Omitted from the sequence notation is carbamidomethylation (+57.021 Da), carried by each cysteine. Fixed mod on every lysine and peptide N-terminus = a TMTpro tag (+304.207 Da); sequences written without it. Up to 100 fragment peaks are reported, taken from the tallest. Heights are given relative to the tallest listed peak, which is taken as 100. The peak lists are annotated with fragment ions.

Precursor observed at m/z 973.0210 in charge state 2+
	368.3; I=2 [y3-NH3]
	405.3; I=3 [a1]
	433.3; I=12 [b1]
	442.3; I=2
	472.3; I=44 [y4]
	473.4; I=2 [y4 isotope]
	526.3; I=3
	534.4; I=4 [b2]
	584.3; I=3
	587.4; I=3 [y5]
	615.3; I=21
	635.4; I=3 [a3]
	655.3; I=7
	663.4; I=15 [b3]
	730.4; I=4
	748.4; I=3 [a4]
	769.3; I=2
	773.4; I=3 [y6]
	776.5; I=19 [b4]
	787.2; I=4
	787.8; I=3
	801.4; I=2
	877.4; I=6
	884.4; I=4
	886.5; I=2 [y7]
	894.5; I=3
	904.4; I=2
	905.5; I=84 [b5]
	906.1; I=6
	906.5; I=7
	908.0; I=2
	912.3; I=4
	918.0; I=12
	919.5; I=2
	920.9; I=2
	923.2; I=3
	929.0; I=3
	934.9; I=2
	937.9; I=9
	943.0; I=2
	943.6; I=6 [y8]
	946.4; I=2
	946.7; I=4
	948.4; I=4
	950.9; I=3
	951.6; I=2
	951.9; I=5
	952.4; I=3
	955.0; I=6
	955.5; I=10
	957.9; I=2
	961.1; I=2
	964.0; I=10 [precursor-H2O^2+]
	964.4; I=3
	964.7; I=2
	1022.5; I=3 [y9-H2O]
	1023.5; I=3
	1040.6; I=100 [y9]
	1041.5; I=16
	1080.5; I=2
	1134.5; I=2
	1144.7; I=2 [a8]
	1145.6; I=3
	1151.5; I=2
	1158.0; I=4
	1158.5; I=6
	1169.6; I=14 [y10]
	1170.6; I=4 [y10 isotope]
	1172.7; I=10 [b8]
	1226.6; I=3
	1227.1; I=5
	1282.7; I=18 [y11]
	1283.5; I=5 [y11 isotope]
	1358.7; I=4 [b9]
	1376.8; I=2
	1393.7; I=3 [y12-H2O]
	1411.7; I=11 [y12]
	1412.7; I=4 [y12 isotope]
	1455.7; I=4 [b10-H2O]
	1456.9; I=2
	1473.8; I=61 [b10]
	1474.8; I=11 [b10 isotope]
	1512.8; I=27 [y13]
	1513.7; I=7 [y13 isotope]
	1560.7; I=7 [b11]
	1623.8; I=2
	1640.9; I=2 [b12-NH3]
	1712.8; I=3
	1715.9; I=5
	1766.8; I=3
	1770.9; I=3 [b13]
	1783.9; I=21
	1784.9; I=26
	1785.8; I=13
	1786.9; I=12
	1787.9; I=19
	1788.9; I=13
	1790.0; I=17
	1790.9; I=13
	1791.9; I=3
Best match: QTELEPGLWDSPLR
Confidence in the match: confident
Alternatives: none in contention
Modified residues: only the fixed ones | Calculated monoisotopic mass: 1944.0277 Da | Cleavages seen: 12 of 13 | Protein: Glutathione hydrolase proenzyme (KY5_6696, A0A291QJS0) | Location: 520-533 | Order not fixed by the main ion series: P12-L13

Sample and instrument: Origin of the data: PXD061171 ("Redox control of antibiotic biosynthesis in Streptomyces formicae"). The sample was obtained from Streptomyces formicae. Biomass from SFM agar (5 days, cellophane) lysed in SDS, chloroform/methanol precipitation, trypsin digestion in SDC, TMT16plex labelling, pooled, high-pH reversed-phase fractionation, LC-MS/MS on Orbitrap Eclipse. Experimental condition: material: whole-cell biomass; medium: SFM agar; time: 5 days growth. The proteins had been digested by trypsin. Mass spectrometer: Orbitrap Eclipse. Fragmentation method: CID. Expect fragment mass errors of up to 0.5 m/z.